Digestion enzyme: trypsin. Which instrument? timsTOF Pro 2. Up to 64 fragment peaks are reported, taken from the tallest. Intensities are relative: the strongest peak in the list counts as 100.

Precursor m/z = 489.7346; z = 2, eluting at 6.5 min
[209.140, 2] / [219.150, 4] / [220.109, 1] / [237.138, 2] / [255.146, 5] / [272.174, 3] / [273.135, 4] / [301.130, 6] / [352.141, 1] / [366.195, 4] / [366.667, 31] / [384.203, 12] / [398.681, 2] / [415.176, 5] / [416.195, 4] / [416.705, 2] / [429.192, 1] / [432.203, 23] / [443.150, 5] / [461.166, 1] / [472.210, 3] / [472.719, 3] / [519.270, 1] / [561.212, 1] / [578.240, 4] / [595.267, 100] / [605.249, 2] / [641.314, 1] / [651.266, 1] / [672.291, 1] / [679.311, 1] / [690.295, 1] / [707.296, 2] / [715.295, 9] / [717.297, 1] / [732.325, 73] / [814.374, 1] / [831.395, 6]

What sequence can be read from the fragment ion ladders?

Precursor: m/z 489.7346; charge: 2+; neutral mass: 977.455 Da.

y series, read from the C-terminus, beginning at water plus a proton (19.018):
y2 272.174: +253.156 = a gap that fits P + R (order open)
y3 432.203: +160.029 = C(+57.02)
y4 595.267: +163.064 = Y
y5 732.325: +137.058 = H
y6 831.395: +99.070 = V
What is left from the last y ion to MH+: 147.07 = F

b ions: N-terminus first, starting mass one proton (1.007):
b? 384.203: +383.196 = residues left unassigned
b? 707.296: +323.093 = a gap that fits C(+57.02) + Y (order open)
What remains between the final b ion and the whole peptide (MH+, less water)? 253.16 = a gap that fits P + R (order open)

So far the sequence reads FVHYC(cam)<gap 253.156>, with masses in place of the unread parts.

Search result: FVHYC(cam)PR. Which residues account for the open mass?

PR accounts for the 253.156 gap (calc. 253.154).
Peptide mass: 977.454 Da (calculated).

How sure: 99%
Annotated peaks: a2 (219.150) | y2-NH3 (255.146) | y2 (272.174) | int(HY-CO) (273.135) | int(HY) (301.130) | b3-H2O (366.195) | y5++ (366.667) | b3 (384.203) | y3-NH3 (415.176) | y3 (432.203) | y4-NH3 (578.240) | y4 (595.267) | b5 (707.296) | y5-NH3 (715.295) | y5 (732.325) | y6-NH3 (814.374) | y6 (831.395)